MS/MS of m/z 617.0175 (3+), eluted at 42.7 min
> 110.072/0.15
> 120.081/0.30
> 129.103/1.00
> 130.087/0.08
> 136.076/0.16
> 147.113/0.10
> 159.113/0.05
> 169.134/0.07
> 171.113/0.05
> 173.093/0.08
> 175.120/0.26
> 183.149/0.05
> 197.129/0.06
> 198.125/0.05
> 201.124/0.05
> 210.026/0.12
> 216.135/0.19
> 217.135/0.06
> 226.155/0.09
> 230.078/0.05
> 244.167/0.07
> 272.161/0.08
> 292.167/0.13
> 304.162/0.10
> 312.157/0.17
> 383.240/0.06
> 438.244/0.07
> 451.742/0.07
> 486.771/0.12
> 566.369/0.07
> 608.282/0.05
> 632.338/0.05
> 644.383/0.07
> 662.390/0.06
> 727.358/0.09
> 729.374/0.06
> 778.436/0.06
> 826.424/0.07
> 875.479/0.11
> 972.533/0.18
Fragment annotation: 110.072 = immonium H; 120.081 = immonium F; 129.103 = y1-H2O; 130.087 = y1-NH3; 136.076 = immonium Y; 147.113 = y1; 198.125 = b2-H2O; 216.135 = b2; 272.161 = internal-TAV; 383.240 = y3; 438.244 = y7++; 486.771 = y8++; 632.338 = b6-H2O; 727.358 = internal-PPFTFH; 729.374 = internal-PFTFHV; 875.479 = y7; 972.533 = y8
Putative peptide: SKTAVYKVPPFTFHVK, probability 0.90
Formula: C90H137N21O21
Monoisotopic mass: 1848.0298 Da
Mass error: +0.5 ppm
Organism: Homo sapiens
Neutral mass: 1848.031 Da

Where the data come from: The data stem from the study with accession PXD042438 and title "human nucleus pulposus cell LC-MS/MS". Taxon: Homo sapiens. NP-40 lysis, co-immunoprecipitation with anti-TFEB antibody and protein A/G beads, SDS-PAGE, in-gel alkylation and tryptic digestion; LC-MS/MS on Q Exactive, searched with Proteome Discoverer 1.4/Mascot for lysine monomethylation. The sample: material: nucleus pulposus cells; extract: co-immunoprecipitate, SDS-PAGE in-gel digest. The proteins had been digested by trypsin. The peptide ions were fragmented by HCD; the mass spectrometer was Q Exactive.